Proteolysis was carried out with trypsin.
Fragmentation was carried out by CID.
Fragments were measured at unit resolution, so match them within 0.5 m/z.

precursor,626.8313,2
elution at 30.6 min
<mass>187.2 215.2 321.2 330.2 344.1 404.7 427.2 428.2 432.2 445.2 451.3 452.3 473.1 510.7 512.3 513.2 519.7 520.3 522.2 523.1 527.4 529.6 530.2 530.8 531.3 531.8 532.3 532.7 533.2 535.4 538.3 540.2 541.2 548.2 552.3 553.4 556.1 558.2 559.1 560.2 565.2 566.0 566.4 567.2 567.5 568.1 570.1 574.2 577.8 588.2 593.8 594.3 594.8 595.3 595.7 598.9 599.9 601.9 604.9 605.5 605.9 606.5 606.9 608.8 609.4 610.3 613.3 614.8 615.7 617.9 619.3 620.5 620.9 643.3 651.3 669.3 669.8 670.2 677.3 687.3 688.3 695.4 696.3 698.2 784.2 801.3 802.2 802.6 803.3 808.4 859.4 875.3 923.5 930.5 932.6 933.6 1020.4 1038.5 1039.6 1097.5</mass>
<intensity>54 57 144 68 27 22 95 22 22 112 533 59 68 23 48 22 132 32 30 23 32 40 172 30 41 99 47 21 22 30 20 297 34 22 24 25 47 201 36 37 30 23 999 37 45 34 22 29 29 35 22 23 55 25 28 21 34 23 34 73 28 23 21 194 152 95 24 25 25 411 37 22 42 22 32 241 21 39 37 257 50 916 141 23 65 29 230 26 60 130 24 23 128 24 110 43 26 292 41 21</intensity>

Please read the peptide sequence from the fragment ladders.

Precursor record: m/z 626.8313 | charge 2+ | neutral mass 1251.648 Da.

y ladder, read from the C-terminal end, beginning with water plus a proton (19.018):
y1 451.3: +432.3 = K(+304.21)
y2 566.4: +115.1 = D
y3 695.4: +129.0 = E
y4 808.4: +113.0 = L/I
y5 923.5: +115.1 = D
y6 1038.5: +115.0 = D
Step from the final y ion to the whole peptide (MH+): 214.2 = possibly D + V, or L/I + T

Stepping through the b ions from the N-terminus, beginning from a proton (1.007):
b2 215.2: +214.2 = possibly D + V, or L/I + T
b3 330.2: +115.0 = D
b4 445.2: +115.0 = D
b5 558.2: +113.0 = L/I
b6 687.3: +129.1 = E
b7 802.2: +114.9 = D
Between the last b ion and the whole peptide (MH+ - H2O): 432.4 = K(+304.21)

The steps fix <214.2>DDLEDK[TMTpro], where a mass stands for residues that they leave open. Any L could be I.

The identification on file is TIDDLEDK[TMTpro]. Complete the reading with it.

TI weighs 214.132, for the gap of 214.2.
Total: 1251.652 Da calculated, 1251.648 Da from the precursor.

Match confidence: confident, 99%
What each peak is: a2 at 187.2 | b2 at 215.2 | b3 at 330.2 | b4-H2O at 427.2 | b4-H2O isotope at 428.2 | b4 at 445.2 | y1 at 451.3 | y1 isotope at 452.3 | y6++ at 519.7 | a5 at 530.2 | b5-H2O at 540.2 | b5-H2O isotope at 541.2 | b5 at 558.2 | b5 isotope at 559.1 | y2 at 566.4 | y2 isotope at 567.2 | precursor-H2O++ at 617.9 | b6-H2O at 669.3 | b6 at 687.3 | b6 isotope at 688.3 | y3 at 695.4 | y3 isotope at 696.3 | b7-H2O at 784.2 | b7 at 802.2 | y4 at 808.4 | y5 at 923.5 | y6 at 1038.5 | y6 isotope at 1039.6